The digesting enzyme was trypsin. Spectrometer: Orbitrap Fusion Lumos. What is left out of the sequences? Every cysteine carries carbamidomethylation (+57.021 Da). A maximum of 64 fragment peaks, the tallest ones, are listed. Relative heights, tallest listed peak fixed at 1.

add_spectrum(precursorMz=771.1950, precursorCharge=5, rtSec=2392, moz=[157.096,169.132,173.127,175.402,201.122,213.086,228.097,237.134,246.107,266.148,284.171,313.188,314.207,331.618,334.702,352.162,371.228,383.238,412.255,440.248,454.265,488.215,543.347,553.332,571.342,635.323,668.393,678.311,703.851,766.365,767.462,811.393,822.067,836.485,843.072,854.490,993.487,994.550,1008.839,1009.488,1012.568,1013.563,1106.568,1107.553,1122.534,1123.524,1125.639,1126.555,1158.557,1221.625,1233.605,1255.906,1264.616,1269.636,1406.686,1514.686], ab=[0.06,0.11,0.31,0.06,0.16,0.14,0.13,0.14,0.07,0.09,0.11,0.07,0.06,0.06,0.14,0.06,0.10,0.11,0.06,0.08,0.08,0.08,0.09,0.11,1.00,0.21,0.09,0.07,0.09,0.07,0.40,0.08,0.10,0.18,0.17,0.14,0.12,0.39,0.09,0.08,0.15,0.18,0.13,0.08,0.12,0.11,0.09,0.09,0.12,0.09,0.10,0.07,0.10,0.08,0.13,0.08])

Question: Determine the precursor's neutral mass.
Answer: The neutral mass is 3850.939 Da, from (m/z − 1.00728) × 5.

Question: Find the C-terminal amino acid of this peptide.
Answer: Lysine, i.e. K.

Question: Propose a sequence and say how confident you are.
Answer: KLESLPVSASILSPDM(+15.99)KIEDYIHYLNLMHDVHK (prob. 99%)

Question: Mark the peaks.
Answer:
571.342: b5+
767.462: b7+
994.550: b10-H2O+
173.127: int(SL-CO)
635.323: y5+
1013.563: b10+ isotope
836.485: b8-H2O+
843.072: y20+++
201.122: int(SL)
1012.568: b10+
213.086: int(PD)
334.702: b6++
237.134: int(VH)
854.490: b8+
228.097: int(SAS-H2O)
1106.568: y9+
1406.686: y11+
993.487: y8+
284.171: y2+
383.238: y3+
553.332: b5-H2O+
371.228: b3+
1125.639: b11+
703.851: y11++
543.347: a5+
668.393: b6+
488.215: int(PDM(+15.99)K)
1269.636: y10+
454.265: b9-H2O++
440.248: b4-H2O+
766.365: y6+
246.107: int(SAS)
352.162: int(HDV)
314.207: int(SIL)

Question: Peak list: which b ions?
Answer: b3, b5, b6, b7, b8, b10 and b11.

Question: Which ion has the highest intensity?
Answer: That's b5+ at m/z 571.342, in other words the first 5 residues (KLESL), charge 1+.

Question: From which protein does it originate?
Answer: Heme oxygenase (Fjoh_3937, A5FCX1), residues 27 to 59.

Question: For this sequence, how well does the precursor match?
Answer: Taking 771.2000 as the calculated m/z, the error equals -6.5 ppm.